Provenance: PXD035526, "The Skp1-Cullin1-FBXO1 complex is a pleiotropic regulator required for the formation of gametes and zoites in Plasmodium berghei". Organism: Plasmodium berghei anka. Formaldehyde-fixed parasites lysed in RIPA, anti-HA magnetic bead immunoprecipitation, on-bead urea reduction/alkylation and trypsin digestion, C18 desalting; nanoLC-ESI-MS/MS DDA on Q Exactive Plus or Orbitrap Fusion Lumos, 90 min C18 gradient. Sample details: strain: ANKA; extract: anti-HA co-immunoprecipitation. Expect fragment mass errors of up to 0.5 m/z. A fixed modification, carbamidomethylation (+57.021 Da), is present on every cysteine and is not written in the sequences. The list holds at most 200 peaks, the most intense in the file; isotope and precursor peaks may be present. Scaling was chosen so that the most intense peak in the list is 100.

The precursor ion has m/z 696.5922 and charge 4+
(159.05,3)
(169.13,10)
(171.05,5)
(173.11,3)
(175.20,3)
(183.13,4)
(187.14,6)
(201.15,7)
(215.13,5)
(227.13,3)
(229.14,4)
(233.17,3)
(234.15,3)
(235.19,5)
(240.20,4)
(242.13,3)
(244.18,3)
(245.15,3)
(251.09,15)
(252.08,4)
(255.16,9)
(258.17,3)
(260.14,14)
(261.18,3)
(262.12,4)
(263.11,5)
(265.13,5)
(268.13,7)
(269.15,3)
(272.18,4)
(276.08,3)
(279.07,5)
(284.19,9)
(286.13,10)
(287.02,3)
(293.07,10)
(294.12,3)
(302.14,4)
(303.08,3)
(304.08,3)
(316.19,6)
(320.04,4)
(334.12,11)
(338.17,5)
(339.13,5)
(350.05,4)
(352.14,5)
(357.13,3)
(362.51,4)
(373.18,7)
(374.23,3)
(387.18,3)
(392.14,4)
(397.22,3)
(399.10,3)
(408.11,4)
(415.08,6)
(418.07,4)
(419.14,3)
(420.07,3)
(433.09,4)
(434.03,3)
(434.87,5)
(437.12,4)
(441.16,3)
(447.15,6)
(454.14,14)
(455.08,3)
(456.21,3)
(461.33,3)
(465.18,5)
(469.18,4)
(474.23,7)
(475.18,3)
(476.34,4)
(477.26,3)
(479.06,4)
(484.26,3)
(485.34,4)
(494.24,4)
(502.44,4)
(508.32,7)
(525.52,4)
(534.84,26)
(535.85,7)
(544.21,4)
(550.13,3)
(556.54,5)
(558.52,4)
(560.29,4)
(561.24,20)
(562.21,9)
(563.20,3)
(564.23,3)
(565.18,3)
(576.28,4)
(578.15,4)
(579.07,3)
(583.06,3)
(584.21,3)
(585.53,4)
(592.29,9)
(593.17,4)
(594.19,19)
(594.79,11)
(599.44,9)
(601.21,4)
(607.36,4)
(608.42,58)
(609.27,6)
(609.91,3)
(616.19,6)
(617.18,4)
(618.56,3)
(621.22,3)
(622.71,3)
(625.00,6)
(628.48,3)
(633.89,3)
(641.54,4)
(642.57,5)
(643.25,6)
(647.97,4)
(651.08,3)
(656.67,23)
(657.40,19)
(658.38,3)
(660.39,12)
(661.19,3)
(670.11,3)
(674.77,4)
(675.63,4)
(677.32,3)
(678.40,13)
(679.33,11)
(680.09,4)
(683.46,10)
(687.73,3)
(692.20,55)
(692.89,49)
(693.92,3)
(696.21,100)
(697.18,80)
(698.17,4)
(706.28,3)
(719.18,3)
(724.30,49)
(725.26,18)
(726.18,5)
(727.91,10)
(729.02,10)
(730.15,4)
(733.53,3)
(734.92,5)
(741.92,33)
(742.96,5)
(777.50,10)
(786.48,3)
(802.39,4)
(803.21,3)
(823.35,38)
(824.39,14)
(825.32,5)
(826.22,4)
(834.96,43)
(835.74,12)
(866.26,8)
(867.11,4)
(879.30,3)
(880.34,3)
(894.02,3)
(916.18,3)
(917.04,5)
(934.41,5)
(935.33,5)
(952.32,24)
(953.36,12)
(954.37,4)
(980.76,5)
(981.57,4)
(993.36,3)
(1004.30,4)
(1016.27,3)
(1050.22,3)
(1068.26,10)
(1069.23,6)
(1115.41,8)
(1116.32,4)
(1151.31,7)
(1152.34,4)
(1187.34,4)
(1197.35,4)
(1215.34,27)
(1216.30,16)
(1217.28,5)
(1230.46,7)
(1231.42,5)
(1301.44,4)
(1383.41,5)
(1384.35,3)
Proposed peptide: VTHM[+15.9949]MIHSDFPAVADYEVYSTLLK, probability 0.55 / VTHMM[+15.9949]IHSDFPAVADYEVYSTLLK, probability 0.45
Observed mass: 2782.340 Da
Peak labels under the best match:
260.14  y2 +LK
373.18  y3 +L
187.14  y3^2
474.23  y4 +T
561.24  y5 +S
724.30  y6 +Y
823.35  y7 +V
952.32  y8 +E
1115.41  y9 +Y
1230.46  y10 +D
201.15  b2 +VT
338.17  b3 +H
616.19  b5 +M[+15.9949]M
866.26  b7 +IH
1068.26  b9 +SD
534.84  b9^2
1215.34  b10 +F
608.42  b10^2
656.67  b11^2 +P
741.92  b13^2 +AV
777.50  b14^2 +A
834.96  b15^2 +D
980.76  b17^2 +YE
706.28  y6-18
934.41  y8-18
320.04  b3-18
562.21  y5+i
725.26  y6+i
824.39  y7+i
867.11  b7+i
1069.23  b9+i
1116.32  y9+i
1216.30  b10+i
1231.42  y10+i